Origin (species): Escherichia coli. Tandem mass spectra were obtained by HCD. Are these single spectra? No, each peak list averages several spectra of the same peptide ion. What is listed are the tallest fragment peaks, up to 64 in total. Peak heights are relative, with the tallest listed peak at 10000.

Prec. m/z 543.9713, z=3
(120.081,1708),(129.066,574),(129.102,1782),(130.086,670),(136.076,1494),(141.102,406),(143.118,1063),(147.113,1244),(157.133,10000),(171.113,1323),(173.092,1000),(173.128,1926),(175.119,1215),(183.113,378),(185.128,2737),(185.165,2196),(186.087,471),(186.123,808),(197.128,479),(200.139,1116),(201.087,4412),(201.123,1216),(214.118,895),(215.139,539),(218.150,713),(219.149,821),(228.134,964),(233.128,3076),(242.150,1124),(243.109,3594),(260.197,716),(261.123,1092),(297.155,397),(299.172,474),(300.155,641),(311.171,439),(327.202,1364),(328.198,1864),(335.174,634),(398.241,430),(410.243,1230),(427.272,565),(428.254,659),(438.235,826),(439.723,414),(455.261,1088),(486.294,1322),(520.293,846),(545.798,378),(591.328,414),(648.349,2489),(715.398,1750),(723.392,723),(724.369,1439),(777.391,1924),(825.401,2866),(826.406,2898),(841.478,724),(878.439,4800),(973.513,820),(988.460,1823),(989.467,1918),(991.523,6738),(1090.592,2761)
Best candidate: ALGANLVLTEGAKGMKG (confident, 99%)
Mods: none; Formula: C70H124N20O22S; Theoretical neutral mass: 1628.8920 Da; Bond coverage: 10 of 16; Stretches of unproven order: A1-L2, A4-L6, K13-G14, M15-G17
Identified fragments:
157.133 → a2+
185.128 → b2+
186.123 → y2-H2O+
242.150 → b3+
243.109 → GAN internal
299.172 → ANL internal
327.202 → NLV internal
335.174 → y3+
398.241 → ANLV internal
439.723 → y9++
520.293 → y5+
545.798 → y11++
591.328 → y6+
648.349 → y7+
723.392 → y15++
777.391 → y8+
878.439 → y9+
973.513 → y10-H2O+
991.523 → y10+
1090.592 → y11+